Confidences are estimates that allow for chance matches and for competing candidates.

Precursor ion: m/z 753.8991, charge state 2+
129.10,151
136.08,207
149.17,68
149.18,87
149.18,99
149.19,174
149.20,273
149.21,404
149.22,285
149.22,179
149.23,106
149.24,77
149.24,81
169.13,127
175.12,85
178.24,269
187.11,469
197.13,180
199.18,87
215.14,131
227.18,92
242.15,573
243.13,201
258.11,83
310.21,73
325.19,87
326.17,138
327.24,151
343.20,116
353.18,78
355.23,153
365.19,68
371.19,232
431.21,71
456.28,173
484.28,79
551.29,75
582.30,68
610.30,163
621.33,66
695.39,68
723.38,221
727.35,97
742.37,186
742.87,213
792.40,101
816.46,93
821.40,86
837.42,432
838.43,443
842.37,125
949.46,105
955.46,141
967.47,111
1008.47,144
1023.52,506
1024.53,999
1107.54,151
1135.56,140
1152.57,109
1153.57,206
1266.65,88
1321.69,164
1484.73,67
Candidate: AGLLEPEVFHLNPA
Confidence: likely, 70%
What each peak is:
129.10,151 (n/a)
136.08,207 (n/a)
149.17,68 (n/a)
149.18,87 (n/a)
149.18,99 (n/a)
149.19,174 (n/a)
149.20,273 (n/a)
149.21,404 (n/a)
149.22,285 (n/a)
149.22,179 (n/a)
149.23,106 (n/a)
149.24,77 (n/a)
149.24,81 (n/a)
169.13,127 (n/a)
175.12,85 (n/a)
178.24,269 (n/a)
187.11,469 (y2+)
197.13,180 (n/a)
199.18,87 (n/a)
215.14,131 (n/a)
227.18,92 (n/a)
242.15,573 (b3+)
243.13,201 (n/a)
258.11,83 (n/a)
310.21,73 (n/a)
325.19,87 (n/a)
326.17,138 (n/a)
327.24,151 (a4+)
343.20,116 (n/a)
353.18,78 (n/a)
355.23,153 (b4+)
365.19,68 (n/a)
371.19,232 (n/a)
431.21,71 (n/a)
456.28,173 (a5+)
484.28,79 (b5+)
551.29,75 (y5+)
582.30,68 (n/a)
610.30,163 (n/a)
621.33,66 (n/a)
695.39,68 (n/a)
723.38,221 (n/a)
727.35,97 (n/a)
742.37,186 (n/a)
742.87,213 (n/a)
792.40,101 (n/a)
816.46,93 (n/a)
821.40,86 (n/a)
837.42,432 (n/a)
838.43,443 (n/a)
842.37,125 (n/a)
949.46,105 (n/a)
955.46,141 (n/a)
967.47,111 (n/a)
1008.47,144 (n/a)
1023.52,506 (y9+)
1024.53,999 (n/a)
1107.54,151 (n/a)
1135.56,140 (n/a)
1152.57,109 (y10+)
1153.57,206 (n/a)
1266.65,88 (n/a)
1321.69,164 (n/a)
1484.73,67 (n/a)

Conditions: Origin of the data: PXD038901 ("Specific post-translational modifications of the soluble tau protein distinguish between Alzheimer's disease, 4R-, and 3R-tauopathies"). The sample was sourced from Homo sapiens. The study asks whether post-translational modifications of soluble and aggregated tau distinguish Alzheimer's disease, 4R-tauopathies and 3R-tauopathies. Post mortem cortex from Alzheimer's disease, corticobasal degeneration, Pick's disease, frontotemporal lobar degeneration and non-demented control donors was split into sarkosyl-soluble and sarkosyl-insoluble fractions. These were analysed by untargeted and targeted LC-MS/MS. Peptides were generated by digestion with trypsin. Peptides were fragmented with HCD and the spectra were recorded on Orbitrap Fusion Lumos.